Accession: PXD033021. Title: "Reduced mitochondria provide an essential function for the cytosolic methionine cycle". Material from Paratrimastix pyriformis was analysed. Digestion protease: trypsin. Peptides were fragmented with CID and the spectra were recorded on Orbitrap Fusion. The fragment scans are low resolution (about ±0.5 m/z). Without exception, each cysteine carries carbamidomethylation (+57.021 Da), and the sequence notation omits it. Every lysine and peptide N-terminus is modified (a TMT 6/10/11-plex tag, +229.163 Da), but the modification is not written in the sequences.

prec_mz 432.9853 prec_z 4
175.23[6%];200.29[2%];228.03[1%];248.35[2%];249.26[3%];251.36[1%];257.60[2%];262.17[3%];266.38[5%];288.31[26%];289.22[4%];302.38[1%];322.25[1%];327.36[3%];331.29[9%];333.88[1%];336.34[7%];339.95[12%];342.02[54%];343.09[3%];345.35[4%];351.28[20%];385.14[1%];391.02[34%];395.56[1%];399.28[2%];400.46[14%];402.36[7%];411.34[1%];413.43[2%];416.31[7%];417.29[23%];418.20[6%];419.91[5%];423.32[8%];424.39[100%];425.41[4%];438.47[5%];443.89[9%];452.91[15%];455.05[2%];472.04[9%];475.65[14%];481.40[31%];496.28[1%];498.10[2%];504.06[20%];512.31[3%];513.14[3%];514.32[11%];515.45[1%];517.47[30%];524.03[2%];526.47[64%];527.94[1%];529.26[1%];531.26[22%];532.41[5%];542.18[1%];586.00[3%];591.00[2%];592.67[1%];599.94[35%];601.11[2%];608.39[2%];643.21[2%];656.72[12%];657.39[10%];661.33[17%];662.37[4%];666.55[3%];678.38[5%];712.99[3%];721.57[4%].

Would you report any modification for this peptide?
No, there is none to report.

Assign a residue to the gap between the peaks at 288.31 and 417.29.
They sit 128.98 apart, and that matches glutamate (E) (residue mass 129.04).

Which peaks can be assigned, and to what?
175.23 y1 +R; 288.31 y2 +L; 417.29 y3 +E; 531.26 y4 +N; 678.38 y5 +F; 339.95 y5²⁺; 666.55 b3 +IWH; 452.91 b5²⁺ +HT; 526.47 b6²⁺ +F; 351.28 b6³⁺; 599.94 b7²⁺ +F; 400.46 b7³⁺; 656.72 b8²⁺ +N; 721.57 b9²⁺ +E; 481.40 b9³⁺; 399.28 y3-H2O; 514.32 y4-NH3; 661.33 y5-NH3; 443.89 b5-H2O²⁺; 517.47 b6-H2O²⁺; 418.20 y3 13C; 515.45 y4-NH3 13C; 662.37 y5-NH3 13C

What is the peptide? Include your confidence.
IWHHTFFNELR
Posterior probability: 99%
Runners-up: none close

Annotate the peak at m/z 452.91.
The peak at m/z 452.91 is assigned to b5²⁺, which represents the first 5 residues (IWHHT), charge 2+.